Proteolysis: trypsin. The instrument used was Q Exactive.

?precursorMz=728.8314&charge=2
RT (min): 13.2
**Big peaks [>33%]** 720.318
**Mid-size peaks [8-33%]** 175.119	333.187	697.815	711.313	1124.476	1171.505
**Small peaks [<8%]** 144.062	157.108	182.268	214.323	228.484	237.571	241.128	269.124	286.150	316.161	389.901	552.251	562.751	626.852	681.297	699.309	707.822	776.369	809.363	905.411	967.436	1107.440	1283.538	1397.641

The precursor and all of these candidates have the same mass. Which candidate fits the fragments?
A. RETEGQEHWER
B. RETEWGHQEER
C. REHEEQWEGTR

Pick C, REHEEQWEGTR. b and y ions matched in the spectrum: 4 for A, 3 for B and 11 for C.

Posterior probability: 0.99
Fragment ions:
y1: 175.119
y3: 333.187
y6: 776.369
y7: 905.411
y9: 1171.505
b2: 286.150
b4: 552.251
b5: 681.297
b6: 809.363
b8: 1124.476
b8++: 562.751
y1-H2O: 157.108
y3-NH3: 316.161
y10-NH3: 1283.538
b2-NH3: 269.124
b8-NH3: 1107.440
precursor-NH3++: 720.318